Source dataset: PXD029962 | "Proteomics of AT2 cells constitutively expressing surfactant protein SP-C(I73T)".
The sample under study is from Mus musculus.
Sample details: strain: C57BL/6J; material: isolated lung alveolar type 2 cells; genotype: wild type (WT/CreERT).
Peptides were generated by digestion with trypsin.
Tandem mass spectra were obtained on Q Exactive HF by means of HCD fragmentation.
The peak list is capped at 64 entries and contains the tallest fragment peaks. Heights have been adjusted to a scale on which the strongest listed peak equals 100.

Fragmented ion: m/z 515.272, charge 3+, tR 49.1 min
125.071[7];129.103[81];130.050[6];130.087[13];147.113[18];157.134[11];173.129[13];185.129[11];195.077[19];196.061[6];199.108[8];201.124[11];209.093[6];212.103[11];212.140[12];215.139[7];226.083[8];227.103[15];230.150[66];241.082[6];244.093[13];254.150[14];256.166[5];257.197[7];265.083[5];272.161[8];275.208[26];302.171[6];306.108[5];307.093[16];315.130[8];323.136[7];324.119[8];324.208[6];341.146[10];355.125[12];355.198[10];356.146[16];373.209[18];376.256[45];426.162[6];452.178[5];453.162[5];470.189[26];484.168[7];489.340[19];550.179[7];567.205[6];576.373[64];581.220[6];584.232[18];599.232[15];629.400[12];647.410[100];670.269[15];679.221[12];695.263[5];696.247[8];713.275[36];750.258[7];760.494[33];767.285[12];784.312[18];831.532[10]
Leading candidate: NPEENEAIASITKK
Confidence in the match: 95%
Mods: none | Elemental formula: C65H110N18O25 | Monoisotopic mass: 1542.7890 Da | Bonds covered: 12 of 13 | Organism: Mus musculus | Observed mass: 1542.794 Da
Marked peaks:
129.103  y1-H2O
130.087  y1-NH3
147.113  y1
157.134  int(AI-CO)
173.129  int(SI-CO)
185.129  int(AI)
195.077  b2-NH3
199.108  int(PE-CO)
201.124  int(SI)
209.093  int(PE-H2O)
212.103  b2
212.140  int(TK-H2O)
215.139  int(IT)
226.083  int(EN-H2O)
227.103  int(PE)
230.150  int(TK)
244.093  int(EN)
254.150  int(IAS-H2O)
256.166  int(AIA)
257.197  y2-H2O
272.161  int(IAS)
275.208  y2
302.171  int(SIT)
315.130  int(NEA)
323.136  b3-H2O
324.119  b3-NH3
324.208  y6 2+
341.146  b3
356.146  int(PEE)
373.209  int(ASIT)
376.256  y3
452.178  b4-H2O
453.162  b4-NH3
470.189  b4
489.340  y4
567.205  b5-NH3
576.373  y5
584.232  b5
599.232  int(PEENE)
629.400  y6-H2O
647.410  y6
670.269  int(PEENEA)
695.263  b6-H2O
696.247  b6-NH3
713.275  b6
760.494  y7
767.285  b7-NH3
784.312  b7
831.532  y8